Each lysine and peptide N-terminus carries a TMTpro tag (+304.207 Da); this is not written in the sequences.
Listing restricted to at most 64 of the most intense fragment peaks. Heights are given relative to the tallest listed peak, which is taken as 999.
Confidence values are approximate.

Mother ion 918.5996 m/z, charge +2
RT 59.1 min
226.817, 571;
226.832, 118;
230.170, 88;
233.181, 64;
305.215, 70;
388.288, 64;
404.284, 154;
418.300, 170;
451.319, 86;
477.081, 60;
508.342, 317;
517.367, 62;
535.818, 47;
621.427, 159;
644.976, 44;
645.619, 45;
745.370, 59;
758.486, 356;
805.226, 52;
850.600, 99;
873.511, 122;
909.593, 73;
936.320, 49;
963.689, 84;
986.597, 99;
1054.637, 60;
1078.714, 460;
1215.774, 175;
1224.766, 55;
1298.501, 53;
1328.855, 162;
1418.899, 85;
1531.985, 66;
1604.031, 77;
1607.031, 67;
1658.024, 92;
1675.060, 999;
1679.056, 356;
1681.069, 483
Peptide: LKLDHLGK
P(correct): 0.99
Mods: only the fixed ones | Error: +1.7 ppm | Bonds covered: 7 of 7 | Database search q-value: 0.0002 | Measured neutral mass: 1835.185 Da | Order taken from the database: none
Fragment matches:
whole tag: 305.215
b1+: 418.300
y1+: 451.319
y2+: 508.342
y3+: 621.427
y4+: 758.486
b2+: 850.600
y5+: 873.511
precursor-H2O++: 909.593
b3+: 963.689
y6+: 986.597
b4+: 1078.714
b5+: 1215.774
b6+: 1328.855
y7+: 1418.899

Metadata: The digestion used trypsin. These spectra were measured on Orbitrap Fusion Lumos.